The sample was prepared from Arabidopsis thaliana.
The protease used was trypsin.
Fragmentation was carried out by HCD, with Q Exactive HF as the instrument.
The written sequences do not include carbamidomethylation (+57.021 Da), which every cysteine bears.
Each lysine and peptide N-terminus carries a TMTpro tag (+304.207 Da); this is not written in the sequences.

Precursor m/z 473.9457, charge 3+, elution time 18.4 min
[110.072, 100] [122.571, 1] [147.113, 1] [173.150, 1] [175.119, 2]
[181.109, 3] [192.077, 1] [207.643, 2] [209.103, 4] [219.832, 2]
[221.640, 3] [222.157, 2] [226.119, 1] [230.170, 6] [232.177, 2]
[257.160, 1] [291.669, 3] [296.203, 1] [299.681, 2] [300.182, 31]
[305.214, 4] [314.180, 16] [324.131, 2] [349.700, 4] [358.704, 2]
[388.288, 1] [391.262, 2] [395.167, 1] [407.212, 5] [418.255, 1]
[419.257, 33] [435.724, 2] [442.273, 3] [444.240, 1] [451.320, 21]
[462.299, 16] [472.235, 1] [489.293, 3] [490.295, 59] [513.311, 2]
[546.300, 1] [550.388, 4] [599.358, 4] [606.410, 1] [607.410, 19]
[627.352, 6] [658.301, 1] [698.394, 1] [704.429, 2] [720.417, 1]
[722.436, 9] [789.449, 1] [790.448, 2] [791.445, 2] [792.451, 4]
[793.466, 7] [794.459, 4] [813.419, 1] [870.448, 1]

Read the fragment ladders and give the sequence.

For precursor m/z 473.9457 and charge 3+: neutral mass 1418.815 Da.

Start at 19.018 (water plus a proton) and follow the y series from the C-terminus:
y1 451.320: +432.302 = K(+304.21)
y2 550.388: +99.068 = V
y3 607.410: +57.022 = G
y4 722.436: +115.026 = a mass that would fit D
Intact peptide (MH+) less the final y ion: 697.39 = a gap, not read here

b ions in order from the N-terminus, measured from a proton (1.007):
b1 419.257: +418.250 = N with the terminal +304.21
b2 490.295: +71.038 = A
b3 627.352: +137.057 = H
b4 698.394: +71.042 = A
b5 813.419: +115.025 = a mass that would fit D
Difference between MH+ less water and the last b ion: 588.39 = a gap, perhaps K(+304.21) + R

Result: NAHA{115.025}GVK, incomplete where a mass is shown.

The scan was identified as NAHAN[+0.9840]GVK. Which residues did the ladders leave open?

N[+0.9840] accounts for the 115.025 gap (calc. 115.027).
The whole peptide comes to 1418.813 Da, against 1418.815 measured.

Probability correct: 0.99
Ion assignments: y1 = 451.320, y2 = 550.388, y3 = 607.410, y4 = 722.436, b1 = 419.257, b2 = 490.295, b3 = 627.352, b3²⁺ = 314.180, b4 = 698.394, b4²⁺ = 349.700, b5 = 813.419, b5²⁺ = 407.212, b6²⁺ = 435.724, y4-H2O = 704.429, a1 = 391.262, a2 = 462.299, a3 = 599.358, internal AH-CO = 181.109, internal AH = 209.103, internal HAN[+0.9840] = 324.131, internal AHAN[+0.9840] = 395.167, imm. H = 110.072, cleaved tag = 305.214